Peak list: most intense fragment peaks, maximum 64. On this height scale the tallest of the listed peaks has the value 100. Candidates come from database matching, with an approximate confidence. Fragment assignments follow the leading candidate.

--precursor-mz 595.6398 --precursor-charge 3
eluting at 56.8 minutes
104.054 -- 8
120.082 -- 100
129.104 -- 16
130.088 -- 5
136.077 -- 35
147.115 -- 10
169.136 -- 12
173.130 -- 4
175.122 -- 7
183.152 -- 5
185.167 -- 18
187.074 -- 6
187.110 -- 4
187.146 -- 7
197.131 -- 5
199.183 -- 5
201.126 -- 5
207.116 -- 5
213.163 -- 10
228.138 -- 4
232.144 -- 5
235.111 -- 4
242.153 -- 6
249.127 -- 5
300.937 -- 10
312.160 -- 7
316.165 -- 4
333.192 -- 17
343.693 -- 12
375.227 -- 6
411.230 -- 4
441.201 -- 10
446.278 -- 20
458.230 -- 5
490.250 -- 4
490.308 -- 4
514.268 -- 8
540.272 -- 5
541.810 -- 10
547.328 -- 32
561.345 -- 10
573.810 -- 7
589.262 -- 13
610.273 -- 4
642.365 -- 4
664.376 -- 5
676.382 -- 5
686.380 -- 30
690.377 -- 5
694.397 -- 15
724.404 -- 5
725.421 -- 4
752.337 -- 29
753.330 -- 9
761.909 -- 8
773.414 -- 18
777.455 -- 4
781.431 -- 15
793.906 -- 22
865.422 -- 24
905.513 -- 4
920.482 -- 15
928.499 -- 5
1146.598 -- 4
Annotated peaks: 147.115: y1, 375.227: y3, 686.380: y6, 343.693: y6++, 773.414: y7, 920.482: y8, 458.230: b4, 752.337: b6, 865.422: b7, 129.104: y1-H2O, 130.088: y1-NH3, 441.201: b4-NH3, 169.136: int. PV-CO, 197.131: int. PV, 207.116: int. FS-CO, 235.111: int. FS, 312.160: int. PVD, 411.230: int. PVDV, 540.272: int. PVDVE, 104.054: imm M, 120.082: imm F, 136.077: imm Y
Proposed sequence: KN(deam)DVMYLFSPVDVEK
Reliability: 95%
Could also be: none
PTMs: deamidation on N2 | Cleavages seen: 7 of 14 | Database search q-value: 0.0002 | Observed mass: 1783.898 Da | Order not fixed by the main ion series: K1-V4, M5-Y6, P10-D12, V13-E14

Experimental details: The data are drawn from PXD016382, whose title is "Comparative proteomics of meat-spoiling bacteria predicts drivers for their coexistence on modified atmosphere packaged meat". The sample: material: bacterial cells; medium: meat simulation medium; time: exponential growth phase. Protease: trypsin. The instrument was Q Exactive HF-X, and the fragmentation method was HCD.